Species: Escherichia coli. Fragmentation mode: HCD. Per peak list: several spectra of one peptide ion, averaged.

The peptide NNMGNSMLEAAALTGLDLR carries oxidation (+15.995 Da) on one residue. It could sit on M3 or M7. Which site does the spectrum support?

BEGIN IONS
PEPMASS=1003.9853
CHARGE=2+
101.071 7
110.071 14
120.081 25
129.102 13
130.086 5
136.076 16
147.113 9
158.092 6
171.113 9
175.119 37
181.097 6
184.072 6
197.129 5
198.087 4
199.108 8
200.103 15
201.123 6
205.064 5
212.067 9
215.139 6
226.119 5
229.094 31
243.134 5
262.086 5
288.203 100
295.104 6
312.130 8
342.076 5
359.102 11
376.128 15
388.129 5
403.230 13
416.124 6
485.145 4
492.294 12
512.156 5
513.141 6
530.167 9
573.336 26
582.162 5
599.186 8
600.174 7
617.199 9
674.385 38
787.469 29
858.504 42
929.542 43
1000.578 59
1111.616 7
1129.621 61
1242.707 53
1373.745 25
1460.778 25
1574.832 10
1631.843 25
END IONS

So it is M3: NNM[Oxidation]GNSMLEAAALTGLDLR. Compatible with y13 at 1373.745, y14 at 1460.778 and y16 at 1631.843: M3. Not compatible: M7.

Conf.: secure
Identified fragments: y1 = 175.12; y2 = 288.20; y3 = 403.23; y5 = 573.34; y6 = 674.39; y7 = 787.47; y8 = 858.50; y9 = 929.54; y10 = 1000.58; y11 = 1129.62; y12 = 1242.71; y13 = 1373.75; y14 = 1460.78; y15 = 1574.83; y16 = 1631.84; b2 = 229.09; b3 = 376.13; y1-NH3 = 158.09; y11-H2O = 1111.62; b2-NH3 = 212.07; b3-CH4SO = 312.13; b3-NH3 = 359.10; b4-NH3 = 416.12; b5-NH3 = 530.17; b6-NH3 = 617.20; GL internal = 171.11; LT-H2O internal = 197.13; M[Oxidation]G internal = 205.06; LT internal = 215.14; LE internal = 243.13; NM[Oxidation] internal = 262.09